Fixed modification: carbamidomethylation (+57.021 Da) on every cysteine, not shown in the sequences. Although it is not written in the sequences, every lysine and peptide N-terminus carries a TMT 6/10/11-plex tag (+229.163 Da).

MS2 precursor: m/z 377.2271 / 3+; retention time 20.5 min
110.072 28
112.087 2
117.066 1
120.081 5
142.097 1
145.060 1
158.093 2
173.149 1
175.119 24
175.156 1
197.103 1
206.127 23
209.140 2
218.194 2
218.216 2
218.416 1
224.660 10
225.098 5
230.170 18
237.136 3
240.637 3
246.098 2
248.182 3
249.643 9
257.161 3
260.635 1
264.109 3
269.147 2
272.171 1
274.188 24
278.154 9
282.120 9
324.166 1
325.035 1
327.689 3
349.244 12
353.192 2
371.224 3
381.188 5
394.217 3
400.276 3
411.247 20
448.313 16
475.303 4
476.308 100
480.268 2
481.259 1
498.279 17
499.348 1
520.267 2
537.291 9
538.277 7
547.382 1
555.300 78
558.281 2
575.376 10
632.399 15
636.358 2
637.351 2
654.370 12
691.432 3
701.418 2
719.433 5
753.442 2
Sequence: FVVGSHVR
Confidence in the match: firm
Matched intensity: 92%
Bond coverage: 7 of 7
Protein: DNA replication licensing factor MCM2 (Mcm2, D3ZP96)
Protein positions: 679-686
Residues the ladder does not order: none
Fragment annotation:
175.119,y1
274.188,y2
411.247,y3
206.127,y3++
498.279,y4
249.643,y4++
555.300,y5
278.154,y5++
654.370,y6
327.689,y6++
753.442,y7
476.308,b2
575.376,b3
632.399,b4
719.433,b5
158.093,y1-NH3
257.161,y2-NH3
394.217,y3-NH3
480.268,y4-H2O
240.637,y4-H2O++
537.291,y5-H2O
538.277,y5-NH3
269.147,y5-H2O++
636.358,y6-H2O
701.418,b5-H2O
349.244,a1
448.313,a2
547.382,a3
691.432,a5
371.224,precursor-H2O+++
117.066,int(GS-CO)
145.060,int(GS)
197.103,int(SH-CO)
209.140,int(HV-CO)
225.098,int(SH)
237.136,int(HV)
264.109,int(GSH-H2O)
282.120,int(GSH)
324.166,int(SHV)
381.188,int(VGSH)
110.072,Imm-H
112.087,Imm-R-NH3
120.081,Imm-F
230.170,whole tag

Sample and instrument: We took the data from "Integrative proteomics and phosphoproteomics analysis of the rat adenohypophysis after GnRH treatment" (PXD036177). The analysed material came from Rattus norvegicus. Sample conditions: material: adenohypophysis; multiplexed conditions: negative control and GnRH (gonadorelin) treated. Digestion was done with trypsin. The mass spectrometer used was Q Exactive HF, with HCD as the fragmentation method.